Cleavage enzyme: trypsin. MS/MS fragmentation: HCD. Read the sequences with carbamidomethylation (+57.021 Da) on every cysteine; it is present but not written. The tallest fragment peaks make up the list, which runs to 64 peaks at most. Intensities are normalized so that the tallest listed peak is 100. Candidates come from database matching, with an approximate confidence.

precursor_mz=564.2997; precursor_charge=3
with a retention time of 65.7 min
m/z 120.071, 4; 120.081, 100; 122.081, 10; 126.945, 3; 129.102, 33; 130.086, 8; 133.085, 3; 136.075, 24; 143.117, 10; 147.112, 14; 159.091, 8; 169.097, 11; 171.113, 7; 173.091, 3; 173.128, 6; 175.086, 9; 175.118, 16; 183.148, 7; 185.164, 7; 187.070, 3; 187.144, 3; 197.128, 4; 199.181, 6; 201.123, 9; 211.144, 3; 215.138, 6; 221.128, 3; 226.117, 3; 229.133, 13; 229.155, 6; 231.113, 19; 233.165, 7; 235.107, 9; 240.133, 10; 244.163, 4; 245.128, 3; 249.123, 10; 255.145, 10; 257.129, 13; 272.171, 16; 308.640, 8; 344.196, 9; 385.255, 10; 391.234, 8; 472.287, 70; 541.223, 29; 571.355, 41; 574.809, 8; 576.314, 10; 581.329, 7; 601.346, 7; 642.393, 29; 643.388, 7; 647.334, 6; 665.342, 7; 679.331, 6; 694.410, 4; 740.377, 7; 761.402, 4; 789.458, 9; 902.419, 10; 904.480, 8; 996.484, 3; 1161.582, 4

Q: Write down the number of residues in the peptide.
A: The peptide has 16 residues.

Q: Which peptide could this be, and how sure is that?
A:
* FTIPAAGEDFAVSLPR, 99%

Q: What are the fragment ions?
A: 120.081 imm(F), 143.117 int(AV-CO), 169.097 int(PA), 171.113 int(AV), 173.128 int(SL-CO), 175.118 y(1), 183.148 int(IP-CO), 187.070 int(GE), 187.144 int(TI-CO), 197.128 int(TI-H2O), 201.123 int(SL), 211.144 int(IP), 215.138 int(TI), 221.128 a(2), 231.113 b(2)-H2O, 240.133 int(PAA), 249.123 b(2), 255.145 y(2)-NH3, 272.171 y(2), 344.196 b(3)-H2O, 385.255 y(3), 472.287 y(4), 541.223 int(PAAGED), 571.355 y(5), 642.393 y(6), 665.342 y(13)^2, 789.458 y(7), 902.419 b(9), 904.480 y(8), 1161.582 y(11)

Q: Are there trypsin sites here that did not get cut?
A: No missed sites.

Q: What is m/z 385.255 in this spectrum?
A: It is y(3) at m/z 385.255: the last 3 residues (LPR), charge 1+.